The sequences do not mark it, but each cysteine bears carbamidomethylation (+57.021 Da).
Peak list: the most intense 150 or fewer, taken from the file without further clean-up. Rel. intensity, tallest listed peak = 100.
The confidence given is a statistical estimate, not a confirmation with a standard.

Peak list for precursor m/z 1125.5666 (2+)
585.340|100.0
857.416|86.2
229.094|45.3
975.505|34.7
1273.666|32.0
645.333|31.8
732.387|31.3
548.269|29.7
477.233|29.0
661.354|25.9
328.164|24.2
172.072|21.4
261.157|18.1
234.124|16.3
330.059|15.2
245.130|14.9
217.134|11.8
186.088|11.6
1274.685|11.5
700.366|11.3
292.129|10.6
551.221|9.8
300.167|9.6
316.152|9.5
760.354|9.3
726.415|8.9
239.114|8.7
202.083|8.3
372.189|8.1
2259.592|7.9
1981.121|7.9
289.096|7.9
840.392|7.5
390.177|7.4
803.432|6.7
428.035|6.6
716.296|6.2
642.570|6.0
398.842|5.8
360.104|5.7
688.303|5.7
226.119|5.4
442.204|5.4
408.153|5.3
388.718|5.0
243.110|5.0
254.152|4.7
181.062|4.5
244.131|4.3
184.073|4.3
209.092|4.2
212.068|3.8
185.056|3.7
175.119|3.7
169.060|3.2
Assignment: NGGVNSGFMIAQVTAAALASENK - very strong
Modifications: none | Monoisotopic mass: 2249.1110 Da | Precursor mass error: +3.4 ppm | Matched intensity: 42% | Precursor neutral mass: 2249.119 Da | Residues whose order the peaks leave open: N1-G2, S6-I10, A11-V13, T14-A15, S20-E21, N22-K23
Identified fragments: b2 at 172.07, b3-NH3 at 212.07, b3 at 229.09, y2-NH3 at 244.13, y2 at 261.16, int. SGF at 292.13, a4 at 300.17, b4 at 328.16, y3-H2O at 372.19, b5 at 442.20, y4 at 477.23, y5 at 548.27, y6 at 661.35, b8-NH3 at 716.30, y7 at 732.39, y8 at 803.43, y10 at 975.51, y13 at 1273.67

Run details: Peptides were produced with trypsin as the protease.